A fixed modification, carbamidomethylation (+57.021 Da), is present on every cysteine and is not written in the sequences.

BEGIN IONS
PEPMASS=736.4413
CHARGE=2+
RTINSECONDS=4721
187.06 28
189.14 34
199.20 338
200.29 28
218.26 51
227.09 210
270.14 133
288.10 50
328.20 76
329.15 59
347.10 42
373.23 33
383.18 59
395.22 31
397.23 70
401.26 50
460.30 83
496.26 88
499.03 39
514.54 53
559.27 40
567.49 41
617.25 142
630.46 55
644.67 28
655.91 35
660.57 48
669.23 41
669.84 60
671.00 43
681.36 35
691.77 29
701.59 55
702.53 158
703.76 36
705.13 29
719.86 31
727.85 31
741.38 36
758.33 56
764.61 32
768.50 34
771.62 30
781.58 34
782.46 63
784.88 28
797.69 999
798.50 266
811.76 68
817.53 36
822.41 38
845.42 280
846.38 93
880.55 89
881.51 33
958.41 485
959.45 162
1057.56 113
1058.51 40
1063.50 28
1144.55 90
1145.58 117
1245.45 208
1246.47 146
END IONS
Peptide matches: {"LITSVISQAVIEAK": "secure, 99%"}
PTMs: none
Chemical formula: C66H118N16O21
Precursor mass error: +1.6 ppm
Backbone bonds with an ion: 9 of 13
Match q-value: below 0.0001
Precursor neutral mass: 1470.868 Da
Peak assignments:
- y3, 347.10
- y4, 460.30
- y5, 559.27
- y7, 758.33
- y8, 845.42
- y9, 958.41
- y10, 1057.56
- y11, 1144.55
- y12, 1245.45
- b2, 227.09
- b3, 328.20
- y7-NH3, 741.38
- b4-H2O, 397.23
- b5-H2O, 496.26
- a2, 199.20
- y8 isotope, 846.38
- y9 isotope, 959.45
- y10 isotope, 1058.51
- y12 isotope, 1246.47

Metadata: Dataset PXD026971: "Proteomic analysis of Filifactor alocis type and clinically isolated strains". The material is from Filifactor alocis. Conditions of this sample: material: cells; medium: fastidious anaerobe agar; time: 3 days; extract: tryptic digest (PreOmics iST). Enzymatic digestion was performed using trypsin. Note that the data were acquired on Orbitrap Fusion with HCD fragmentation. MS2 resolution: low (0.5 m/z tolerance).